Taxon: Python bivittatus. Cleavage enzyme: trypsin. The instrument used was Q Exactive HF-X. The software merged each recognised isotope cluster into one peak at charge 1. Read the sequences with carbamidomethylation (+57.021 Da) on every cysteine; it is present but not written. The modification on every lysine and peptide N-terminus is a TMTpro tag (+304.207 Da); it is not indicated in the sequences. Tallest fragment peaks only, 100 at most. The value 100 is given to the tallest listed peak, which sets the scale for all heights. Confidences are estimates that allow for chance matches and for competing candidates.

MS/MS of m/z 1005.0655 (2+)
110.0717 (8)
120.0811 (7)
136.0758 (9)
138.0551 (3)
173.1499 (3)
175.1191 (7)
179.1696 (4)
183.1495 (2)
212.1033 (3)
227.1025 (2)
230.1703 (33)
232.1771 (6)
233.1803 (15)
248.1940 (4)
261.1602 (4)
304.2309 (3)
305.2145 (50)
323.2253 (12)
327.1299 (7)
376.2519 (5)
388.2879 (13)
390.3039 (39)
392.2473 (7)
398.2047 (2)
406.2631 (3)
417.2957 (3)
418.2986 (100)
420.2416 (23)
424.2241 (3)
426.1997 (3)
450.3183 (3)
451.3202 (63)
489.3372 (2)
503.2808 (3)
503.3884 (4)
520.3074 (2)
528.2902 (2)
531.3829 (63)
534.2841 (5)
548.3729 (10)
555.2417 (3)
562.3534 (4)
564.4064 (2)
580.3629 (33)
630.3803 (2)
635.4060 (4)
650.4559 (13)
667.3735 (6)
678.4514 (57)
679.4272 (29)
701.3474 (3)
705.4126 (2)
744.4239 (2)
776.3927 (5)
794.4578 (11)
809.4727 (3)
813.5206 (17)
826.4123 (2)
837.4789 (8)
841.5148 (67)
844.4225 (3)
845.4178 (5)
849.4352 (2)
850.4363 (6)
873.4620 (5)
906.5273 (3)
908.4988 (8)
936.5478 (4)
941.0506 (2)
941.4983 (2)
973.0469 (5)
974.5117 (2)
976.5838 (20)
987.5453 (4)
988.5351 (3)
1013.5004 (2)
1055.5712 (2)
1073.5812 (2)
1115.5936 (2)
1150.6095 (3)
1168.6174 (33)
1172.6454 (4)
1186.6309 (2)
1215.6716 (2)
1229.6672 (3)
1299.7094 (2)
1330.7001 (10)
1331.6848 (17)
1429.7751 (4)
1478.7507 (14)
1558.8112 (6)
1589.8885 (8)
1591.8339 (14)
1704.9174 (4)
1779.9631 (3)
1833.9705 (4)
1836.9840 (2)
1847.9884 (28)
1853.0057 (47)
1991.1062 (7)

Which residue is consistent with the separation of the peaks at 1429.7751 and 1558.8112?
Measured gap 129.0361 versus residue mass 129.0426: a match to glutamate (E).

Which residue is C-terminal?
That is lysine (K).

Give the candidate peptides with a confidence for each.
ILFYYPNDVEK
Probability correct: 0.99

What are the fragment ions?
y1 451.3202
y2 580.3629
y3 679.4272
y4 794.4578
y5 908.4988
y6^2 503.2808
y7 1168.6174
y8 1331.6848
y9 1478.7507
y10 1591.8339
b1 418.2986
b2 531.3829
b3 678.4514
b4 841.5148
b7 1215.6716
b8 1330.7001
b9 1429.7751
b10 1558.8112
y2-H2O 562.3534
y6-H2O 987.5453
y6-NH3 988.5351
y7-H2O 1150.6095
a1 390.3039
a2 503.3884
a3 650.4559
a4 813.5206
int PN 212.1033
int LF 261.1602
int PND 327.1299
int LFY 424.2241
int PNDV 426.1997
int PNDVE 555.2417
immonium F 120.0811
immonium Y 136.0758
whole tag 305.2145

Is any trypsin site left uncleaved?
The peptide contains none.

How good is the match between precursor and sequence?
Calc. m/z 1005.0656, error -0.1 ppm.

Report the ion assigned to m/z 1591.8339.
m/z 1591.8339 is identified as y10, representing the last 10 residues (LFYYPNDVEK), charge 1+.

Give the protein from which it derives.
Vacuolar fusion protein CCZ1 homolog (CCZ1, A0A9F5IJR8), residues 7 to 17.